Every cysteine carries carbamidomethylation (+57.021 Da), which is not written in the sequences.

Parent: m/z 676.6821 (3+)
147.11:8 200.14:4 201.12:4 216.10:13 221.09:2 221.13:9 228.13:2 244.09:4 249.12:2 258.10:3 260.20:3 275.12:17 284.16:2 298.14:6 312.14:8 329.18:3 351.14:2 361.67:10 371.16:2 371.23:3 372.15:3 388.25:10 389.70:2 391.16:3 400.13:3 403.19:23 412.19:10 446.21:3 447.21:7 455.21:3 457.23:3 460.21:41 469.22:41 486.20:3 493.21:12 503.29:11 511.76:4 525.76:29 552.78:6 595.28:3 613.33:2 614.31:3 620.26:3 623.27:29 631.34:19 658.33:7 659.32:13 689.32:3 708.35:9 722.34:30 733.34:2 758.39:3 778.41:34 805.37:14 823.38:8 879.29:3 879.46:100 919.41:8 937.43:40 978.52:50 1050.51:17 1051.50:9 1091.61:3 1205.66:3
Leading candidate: HHNAYVTNLVTFQDQIK, 99%
Modified residues: none | Calculated mass: 2027.0225 Da | Intensity explained: 85% | Cleavages seen: 14 of 16
Marked peaks: y7 (879.46); y8 (978.52); b4 (460.21); b8(2+) (469.22); b8 (937.43); y6 (778.41); b6 (722.34); b9(2+) (525.76); b5 (623.27); b7-H2O(2+) (403.19); y5 (631.34); b2 (275.12); b9 (1050.51); b7-H2O (805.37); internal TN (216.10); y4 (503.29); b7(2+) (412.19); y3 (388.25); b6(2+) (361.67); internal TF-CO (221.13); b5(2+) (312.14); b7 (823.38); b8-H2O (919.41); y1 (147.11); internal QD (244.09); internal NL-CO (200.14); internal VT (201.12); y2 (260.20); y5-NH3 (614.31); internal TNL (329.18); y9 (1091.61); internal QDQ (372.15); internal FQD (391.16); y10 (1205.66); y3-NH3 (371.23); y5-H2O (613.33); internal TF (249.12); internal NL (228.13); y6(2+) (389.70); b3-H2O (371.16)

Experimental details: The biological material was derived from Nezara viridula. Experimental condition: material: salivary glands; sex and stage: mature female; extract: soluble protein extract, trypsin digest. The digesting enzyme was trypsin. Acquisition was done on Q Exactive Plus.